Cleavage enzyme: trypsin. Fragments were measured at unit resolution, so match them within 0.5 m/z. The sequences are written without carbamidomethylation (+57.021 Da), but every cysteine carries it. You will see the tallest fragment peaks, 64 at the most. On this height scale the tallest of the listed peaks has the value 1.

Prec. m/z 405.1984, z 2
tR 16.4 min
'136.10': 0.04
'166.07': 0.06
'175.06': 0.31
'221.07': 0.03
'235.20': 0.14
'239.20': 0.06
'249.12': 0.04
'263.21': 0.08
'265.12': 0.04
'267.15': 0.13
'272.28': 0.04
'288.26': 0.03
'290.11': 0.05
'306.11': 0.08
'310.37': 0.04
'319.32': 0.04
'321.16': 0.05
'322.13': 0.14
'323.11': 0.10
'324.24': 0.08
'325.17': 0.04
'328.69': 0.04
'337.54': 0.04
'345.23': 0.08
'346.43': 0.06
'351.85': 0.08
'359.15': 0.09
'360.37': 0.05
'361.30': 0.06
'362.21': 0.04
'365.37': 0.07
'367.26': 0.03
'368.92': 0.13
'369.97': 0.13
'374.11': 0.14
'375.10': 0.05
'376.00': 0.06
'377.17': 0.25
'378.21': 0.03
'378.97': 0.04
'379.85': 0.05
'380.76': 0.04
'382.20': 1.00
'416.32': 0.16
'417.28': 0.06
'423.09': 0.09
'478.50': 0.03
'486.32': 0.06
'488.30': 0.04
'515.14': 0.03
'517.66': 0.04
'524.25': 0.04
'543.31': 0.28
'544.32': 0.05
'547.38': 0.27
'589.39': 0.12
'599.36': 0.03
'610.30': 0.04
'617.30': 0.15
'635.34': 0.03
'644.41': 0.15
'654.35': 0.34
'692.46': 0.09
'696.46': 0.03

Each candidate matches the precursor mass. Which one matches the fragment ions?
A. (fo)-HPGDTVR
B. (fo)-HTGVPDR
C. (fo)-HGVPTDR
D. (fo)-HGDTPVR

Final answer: B, (fo)-HTGVPDR. Matches (b and y ions) = 8 for A, 12 for B, 8 for C and 5 for D.

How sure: fairly confident
Ion assignments: b1 166.07, y1 175.06, a2 239.20, b2-H2O 249.12, b2 267.15, y2 290.11, b3-H2O 306.11, b4 423.09, y4 486.32, y5 543.31, y5 isotope 544.32, b6-H2O 617.30, b6 635.34, y6 644.41